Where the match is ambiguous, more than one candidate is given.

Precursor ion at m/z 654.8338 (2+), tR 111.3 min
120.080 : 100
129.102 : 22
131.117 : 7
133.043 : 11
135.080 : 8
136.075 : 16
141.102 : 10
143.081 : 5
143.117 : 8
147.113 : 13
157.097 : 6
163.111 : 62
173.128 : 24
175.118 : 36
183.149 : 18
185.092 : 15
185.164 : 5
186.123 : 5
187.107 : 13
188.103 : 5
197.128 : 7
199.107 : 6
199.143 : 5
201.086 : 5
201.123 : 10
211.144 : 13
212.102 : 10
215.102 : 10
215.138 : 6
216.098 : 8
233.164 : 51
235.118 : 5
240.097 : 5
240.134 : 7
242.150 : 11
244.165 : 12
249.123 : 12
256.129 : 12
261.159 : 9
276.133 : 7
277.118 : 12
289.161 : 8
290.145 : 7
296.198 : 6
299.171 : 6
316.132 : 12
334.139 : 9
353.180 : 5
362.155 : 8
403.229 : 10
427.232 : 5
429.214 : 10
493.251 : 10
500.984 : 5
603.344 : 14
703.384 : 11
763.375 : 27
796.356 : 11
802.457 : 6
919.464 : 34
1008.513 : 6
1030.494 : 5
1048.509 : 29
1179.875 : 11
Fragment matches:
- 175.118: y1
- 290.145: y2
- 403.229: y3
- 603.344: y5
- 763.375: y6
- 919.464: y8
- 1048.509: y9
- 261.159: b2
- 1030.494: y9-18
- 429.214: b4-18
- 233.164: a2
- 334.139: int. FEG
- 120.080: immonium F
- 133.043: immonium C(cam)
Assignment: LFEGVC[Carbamidomethyl]SLLDR (0.99)
Elemental formula: C57H93N15O18S; Monoisotopic mass: 1307.6544 Da; Intensity explained: 41%; Bond coverage: 7 of 10; Taxon: Homo sapiens; Order taken from the database: L1-F2, G4-V5, S7-L8

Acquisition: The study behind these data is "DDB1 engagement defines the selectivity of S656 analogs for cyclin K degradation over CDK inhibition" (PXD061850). Source species: Homo sapiens. The study characterises S656, a molecular glue degrader that drives CRL4-dependent degradation of cyclin K, found in a phenotypic screen of primary acute myeloid leukemia specimens. Whole-proteome mass spectrometry compared OCI-AML5 cells treated for 5 hours with 8 µM S656 or DMSO vehicle in biological triplicate. Sample conditions: strain: OCI-AML5; material: cells. Cleavage enzyme: trypsin. Measured on Q Exactive HF (HCD).